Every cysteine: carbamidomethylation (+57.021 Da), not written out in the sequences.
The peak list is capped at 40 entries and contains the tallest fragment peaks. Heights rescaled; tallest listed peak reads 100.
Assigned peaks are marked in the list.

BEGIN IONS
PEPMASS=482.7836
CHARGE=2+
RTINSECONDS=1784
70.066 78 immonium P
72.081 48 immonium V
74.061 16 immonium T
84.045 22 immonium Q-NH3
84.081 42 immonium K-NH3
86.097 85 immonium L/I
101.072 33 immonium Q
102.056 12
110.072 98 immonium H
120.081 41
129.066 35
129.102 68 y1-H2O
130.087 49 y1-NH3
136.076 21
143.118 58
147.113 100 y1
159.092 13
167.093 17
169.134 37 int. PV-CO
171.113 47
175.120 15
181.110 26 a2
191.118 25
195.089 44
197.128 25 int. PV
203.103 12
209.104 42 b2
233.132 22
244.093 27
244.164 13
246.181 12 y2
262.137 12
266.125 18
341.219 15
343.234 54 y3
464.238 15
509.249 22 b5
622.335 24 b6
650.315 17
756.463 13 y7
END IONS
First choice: HAATQLPVK
Conf.: 99%
Mods: none
Elemental formula: C43H73N13O12
Bond coverage: 5 of 8
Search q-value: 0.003
Protein: Large ribosomal subunit protein eL36 (rpl-36, P49181)
Protein positions: 17-25
Organism: Caenorhabditis elegans
Residues the ladder does not order: H1-A2, A3-Q5

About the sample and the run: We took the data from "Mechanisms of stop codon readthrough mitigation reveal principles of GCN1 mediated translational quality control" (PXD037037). The study covers Caenorhabditis elegans and Homo sapiens. Proteins were digested with trypsin. Mass spectrometer Q Exactive HF, fragmentation HCD.